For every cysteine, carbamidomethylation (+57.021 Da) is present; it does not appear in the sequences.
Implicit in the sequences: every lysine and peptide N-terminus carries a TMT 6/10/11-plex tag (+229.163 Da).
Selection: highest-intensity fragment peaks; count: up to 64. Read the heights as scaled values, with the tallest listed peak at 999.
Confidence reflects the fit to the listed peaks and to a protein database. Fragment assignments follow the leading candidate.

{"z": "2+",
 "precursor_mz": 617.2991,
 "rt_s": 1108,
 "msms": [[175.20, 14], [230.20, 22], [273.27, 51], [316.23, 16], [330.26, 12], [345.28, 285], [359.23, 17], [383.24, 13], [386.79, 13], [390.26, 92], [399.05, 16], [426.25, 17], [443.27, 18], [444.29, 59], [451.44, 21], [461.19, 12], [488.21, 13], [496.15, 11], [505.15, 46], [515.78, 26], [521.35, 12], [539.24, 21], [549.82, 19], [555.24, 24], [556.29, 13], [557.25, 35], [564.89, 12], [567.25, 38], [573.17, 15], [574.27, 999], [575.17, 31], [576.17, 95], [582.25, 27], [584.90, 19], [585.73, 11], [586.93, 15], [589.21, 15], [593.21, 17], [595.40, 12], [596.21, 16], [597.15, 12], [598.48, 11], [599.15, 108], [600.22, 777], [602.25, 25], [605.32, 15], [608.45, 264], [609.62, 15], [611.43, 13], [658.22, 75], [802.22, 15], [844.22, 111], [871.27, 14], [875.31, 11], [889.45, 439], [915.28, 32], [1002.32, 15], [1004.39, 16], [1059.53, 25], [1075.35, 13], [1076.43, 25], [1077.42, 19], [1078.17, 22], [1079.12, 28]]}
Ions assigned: 390.26 (y4) | 576.17 (y6 +GE) | 889.45 (y9 +PSE) | 345.28 (b1 +D) | 658.22 (b4 +PSE) | 844.22 (b6 +GE) | 915.28 (b7 +A) | 1059.53 (b9 +SG) | 608.45 (p-H2O^2)
Proposed peptide: DPSEGEASGR
Certainty: very high
Alternatives: none
Elemental formula: C46[13C]4H81N14[15N]O21 | Calculated monoisotopic mass: 1232.5836 Da | Precursor mass error: +0.0 ppm | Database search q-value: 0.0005 | Protein: Serine/threonine-protein kinase MARK1 (Mark1, Q8VHJ5) | Residues: 664-673

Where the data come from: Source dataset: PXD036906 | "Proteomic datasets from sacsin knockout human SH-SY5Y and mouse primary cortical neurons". Sample from Mus musculus. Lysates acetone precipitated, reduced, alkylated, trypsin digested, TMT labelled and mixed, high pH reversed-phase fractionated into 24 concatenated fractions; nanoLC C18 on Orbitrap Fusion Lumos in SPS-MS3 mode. The digest was prepared with trypsin. Fragmentation used: CID. MS2 resolution: low (0.5 m/z tolerance).